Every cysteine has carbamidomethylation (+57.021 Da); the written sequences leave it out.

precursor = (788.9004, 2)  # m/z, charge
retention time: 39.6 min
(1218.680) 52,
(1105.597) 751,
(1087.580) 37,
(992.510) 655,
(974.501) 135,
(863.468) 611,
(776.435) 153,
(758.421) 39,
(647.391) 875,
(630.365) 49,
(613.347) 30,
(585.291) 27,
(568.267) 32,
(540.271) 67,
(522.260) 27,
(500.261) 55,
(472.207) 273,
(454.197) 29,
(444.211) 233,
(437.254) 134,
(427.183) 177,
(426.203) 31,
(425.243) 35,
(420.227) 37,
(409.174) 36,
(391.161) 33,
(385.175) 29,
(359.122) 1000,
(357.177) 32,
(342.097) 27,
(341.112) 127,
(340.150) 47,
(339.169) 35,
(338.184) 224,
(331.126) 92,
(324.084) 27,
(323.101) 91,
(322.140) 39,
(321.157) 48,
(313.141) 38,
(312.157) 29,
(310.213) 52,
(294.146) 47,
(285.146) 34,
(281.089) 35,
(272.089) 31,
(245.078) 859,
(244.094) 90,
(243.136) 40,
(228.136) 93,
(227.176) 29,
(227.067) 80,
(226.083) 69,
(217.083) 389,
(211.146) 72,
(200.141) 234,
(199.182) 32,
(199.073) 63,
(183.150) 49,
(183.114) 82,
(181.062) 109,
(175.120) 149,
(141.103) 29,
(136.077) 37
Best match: DENILESEPIVYR
Certainty: 99%
Close rivals: none in contention
Mass error: +5.2 ppm; From protein: Enhancer of mRNA-decapping protein 3 (EDC3, Q96F86); Protein positions: 247-259; Taxon: Homo sapiens; Observed mass: 1575.786 Da; Residues the ladder does not order: D1-E2, P9-I10
Ions assigned:
| m/z | ion |
|---|---|
| 136.077 | immonium Y |
| 175.120 | y(1) |
| 183.150 | int. PI-CO |
| 199.182 | int. IL-CO |
| 200.141 | int. NI-CO |
| 211.146 | int. PI |
| 217.083 | a(2) |
| 226.083 | int. EN-H2O |
| 227.067 | b(2)-H2O |
| 227.176 | int. IL |
| 228.136 | int. NI |
| 243.136 | int. LE |
| 244.094 | int. EN |
| 245.078 | b(2) |
| 310.213 | int. PIV |
| 321.157 | y(2)-NH3 |
| 331.126 | a(3) |
| 338.184 | y(2) |
| 339.169 | int. ENI-H2O |
| 341.112 | b(3)-H2O |
| 342.097 | b(3)-NH3 |
| 357.177 | int. ENI |
| 359.122 | b(3) |
| 420.227 | y(3)-NH3 |
| 437.254 | y(3) |
| 444.211 | a(4) |
| 454.197 | b(4)-H2O |
| 472.207 | b(4) |
| 568.267 | b(5)-NH3 |
| 585.291 | b(5) |
| 630.365 | y(5)-NH3 |
| 647.391 | y(5) |
| 758.421 | y(6)-H2O |
| 776.435 | y(6) |
| 863.468 | y(7) |
| 974.501 | y(8)-H2O |
| 992.510 | y(8) |
| 1087.580 | y(9)-H2O |
| 1105.597 | y(9) |
| 1218.680 | y(10) |

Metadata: Species sampled: Homo sapiens. Fragmentation method: HCD.